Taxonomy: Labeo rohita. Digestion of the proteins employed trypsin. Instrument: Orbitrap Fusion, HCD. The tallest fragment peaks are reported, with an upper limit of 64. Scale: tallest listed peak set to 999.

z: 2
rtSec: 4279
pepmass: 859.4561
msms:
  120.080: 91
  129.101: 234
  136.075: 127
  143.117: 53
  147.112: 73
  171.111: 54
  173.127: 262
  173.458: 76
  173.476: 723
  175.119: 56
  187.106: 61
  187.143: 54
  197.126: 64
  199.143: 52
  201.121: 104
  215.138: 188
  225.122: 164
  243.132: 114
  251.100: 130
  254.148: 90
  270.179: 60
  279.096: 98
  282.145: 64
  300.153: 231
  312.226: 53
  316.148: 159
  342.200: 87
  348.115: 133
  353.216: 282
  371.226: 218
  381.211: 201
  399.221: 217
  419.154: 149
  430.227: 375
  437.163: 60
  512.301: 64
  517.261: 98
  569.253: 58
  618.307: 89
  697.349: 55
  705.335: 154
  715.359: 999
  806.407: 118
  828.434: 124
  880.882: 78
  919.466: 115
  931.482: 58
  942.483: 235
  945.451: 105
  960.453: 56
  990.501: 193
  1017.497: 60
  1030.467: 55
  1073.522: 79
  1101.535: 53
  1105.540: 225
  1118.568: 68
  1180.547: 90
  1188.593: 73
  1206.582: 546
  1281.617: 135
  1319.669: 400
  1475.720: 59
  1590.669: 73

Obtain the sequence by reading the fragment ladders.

Since the precursor at m/z 859.4561 has charge 2+, its neutral mass is 1716.898 Da.

Start at 19.018 (water plus a proton) and follow the y series from the C-terminus:
y1 147.112: +128.094 = K
y? 430.227: +283.115 = perhaps P + W (order unknown)
y? 517.261: +87.034 = S
y? 618.307: +101.046 = T
y? 715.359: +97.052 = P
y? 828.434: +113.075 = L/I
y? 942.483: +114.049 = N
y? 1105.540: +163.057 = Y
y? 1206.582: +101.042 = T
y? 1319.669: +113.087 = L/I
From the final y ion to the full peptide (MH+): 398.24 = a stretch that the mass alone does not identify

b series | from N-terminus | start H+ (1.007):
b2 243.132: +242.125 = perhaps E + L/I, or K + N (order unknown)
b3 300.153: +57.021 = G
b4 399.221: +99.068 = V
b5 512.301: +113.080 = L/I

Combined: <gap 242.125>GVLTYNLPTS<gap 283.115>K. These steps give only the mass of each gap. Each L may be isoleucine.

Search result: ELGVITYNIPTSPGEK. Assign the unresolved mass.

242.125: EL, 242.127 by calculation
283.115: PGE, 283.117 by calculation
Peptide mass: 1716.893 Da (calculated).

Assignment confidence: very high
Annotated peaks:
* 129.101 = y1-H2O
* 136.075 = imm Y
* 143.117 = internal LG-CO
* 147.112 = y1
* 171.111 = internal LG
* 215.138 = a2
* 225.122 = b2-H2O
* 243.132 = b2
* 270.179 = internal LGV
* 282.145 = b3-H2O
* 300.153 = b3
* 316.148 = y3-NH3
* 371.226 = a4
* 381.211 = b4-H2O
* 399.221 = b4
* 430.227 = y4
* 512.301 = b5
* 517.261 = y5
* 569.253 = internal PTSPGE
* 618.307 = y6
* 697.349 = y7-H2O
* 715.359 = y7
* 828.434 = y8
* 942.483 = y9
* 1105.540 = y10
* 1188.593 = y11-H2O
* 1206.582 = y11
* 1319.669 = y12
Likely also present: DYSAYQATISDLQDK [z=2] - b2 279.096, b4 437.163, y6 705.335, y8 919.466, y9 990.501, y10 1118.568, y11 1281.617